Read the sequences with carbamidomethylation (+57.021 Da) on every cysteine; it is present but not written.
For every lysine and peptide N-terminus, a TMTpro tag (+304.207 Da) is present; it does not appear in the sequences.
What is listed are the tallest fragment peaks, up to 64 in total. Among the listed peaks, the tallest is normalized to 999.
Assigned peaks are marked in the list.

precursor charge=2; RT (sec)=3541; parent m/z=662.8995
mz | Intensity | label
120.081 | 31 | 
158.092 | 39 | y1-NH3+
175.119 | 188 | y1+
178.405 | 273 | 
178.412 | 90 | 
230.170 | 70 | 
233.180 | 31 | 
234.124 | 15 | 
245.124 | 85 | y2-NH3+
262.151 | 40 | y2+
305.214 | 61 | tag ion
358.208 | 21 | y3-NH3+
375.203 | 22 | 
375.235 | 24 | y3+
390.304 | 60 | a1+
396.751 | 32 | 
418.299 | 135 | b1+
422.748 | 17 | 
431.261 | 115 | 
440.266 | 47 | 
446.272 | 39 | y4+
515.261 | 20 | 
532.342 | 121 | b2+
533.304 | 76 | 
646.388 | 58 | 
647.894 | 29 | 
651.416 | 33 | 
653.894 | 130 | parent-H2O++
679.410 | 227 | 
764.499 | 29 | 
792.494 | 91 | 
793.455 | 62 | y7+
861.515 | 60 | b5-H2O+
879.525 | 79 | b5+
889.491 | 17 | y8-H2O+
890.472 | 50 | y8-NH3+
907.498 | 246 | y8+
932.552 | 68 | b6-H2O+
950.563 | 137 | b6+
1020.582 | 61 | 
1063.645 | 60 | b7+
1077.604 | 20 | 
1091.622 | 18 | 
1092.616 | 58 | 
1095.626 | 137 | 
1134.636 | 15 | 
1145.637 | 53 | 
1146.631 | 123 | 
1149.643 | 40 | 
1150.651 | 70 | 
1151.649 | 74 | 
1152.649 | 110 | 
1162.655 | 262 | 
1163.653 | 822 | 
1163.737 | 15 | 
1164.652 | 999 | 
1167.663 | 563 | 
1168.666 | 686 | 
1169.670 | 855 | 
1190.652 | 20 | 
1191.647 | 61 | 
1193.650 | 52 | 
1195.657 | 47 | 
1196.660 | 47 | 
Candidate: LNLYAALSR, probability 50%; else LNLYAASLR, probability 20%; else other, probability 30%

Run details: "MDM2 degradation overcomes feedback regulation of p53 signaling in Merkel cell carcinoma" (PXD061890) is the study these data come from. The biological source of the sample is Homo sapiens. Proteins were digested with trypsin. Run on Orbitrap Fusion Lumos, fragmented with HCD.